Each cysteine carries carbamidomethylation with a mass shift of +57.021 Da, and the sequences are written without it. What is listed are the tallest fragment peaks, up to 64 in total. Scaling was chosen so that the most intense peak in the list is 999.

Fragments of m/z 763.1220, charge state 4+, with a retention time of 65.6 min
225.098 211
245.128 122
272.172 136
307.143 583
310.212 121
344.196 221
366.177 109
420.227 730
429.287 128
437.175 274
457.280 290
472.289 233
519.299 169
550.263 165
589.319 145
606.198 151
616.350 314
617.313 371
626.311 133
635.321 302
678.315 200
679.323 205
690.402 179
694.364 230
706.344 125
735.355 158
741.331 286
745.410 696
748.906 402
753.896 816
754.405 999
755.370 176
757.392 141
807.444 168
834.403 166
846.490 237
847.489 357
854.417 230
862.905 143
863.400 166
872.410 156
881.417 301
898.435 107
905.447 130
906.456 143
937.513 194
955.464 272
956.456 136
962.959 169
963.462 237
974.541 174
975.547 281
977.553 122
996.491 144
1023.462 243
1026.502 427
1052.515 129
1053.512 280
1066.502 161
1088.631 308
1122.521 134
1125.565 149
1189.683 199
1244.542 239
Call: LDHYEKPELSLGSYEYVATLDYCRK (0.99)
Modifications: only the fixed ones
Mass error: +1.6 ppm
Share of listed intensity explained: 21%
Bond coverage: 13 of 24
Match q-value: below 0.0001
Protein match: SEC24 homolog D, COPII coat complex component (Sec24d, Q6NXL1)
Location: 409-433
Taxon: Mus musculus
Residues the ladder does not order: L1-H3, Y4-K6, P7-L9, S10-L11, Y14-E15, Y22-K25
Fragment assignments: {"b3": 366.177, "y4": 626.311, "b13²⁺": 735.355, "y5": 741.331, "y19³⁺": 755.370, "y13²⁺": 834.403, "y6": 854.417, "y14²⁺": 862.905, "y14²⁺ iso1": 863.400, "b15-H2O²⁺": 872.410, "b15²⁺": 881.417, "y7": 955.464, "b16²⁺": 962.959, "b16²⁺ iso1": 963.462, "y8": 1026.502, "b9": 1125.565}

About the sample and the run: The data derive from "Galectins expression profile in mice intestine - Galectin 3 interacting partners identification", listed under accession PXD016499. Sample organism: Mus musculus. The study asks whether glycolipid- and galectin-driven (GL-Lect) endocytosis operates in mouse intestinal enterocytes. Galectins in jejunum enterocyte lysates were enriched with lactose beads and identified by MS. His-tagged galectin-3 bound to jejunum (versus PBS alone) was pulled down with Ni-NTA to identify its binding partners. Sample conditions: strain: C57BL/6; material: jejunum enterocytes. Digestion was done with trypsin. The technique used to fragment the peptides was HCD.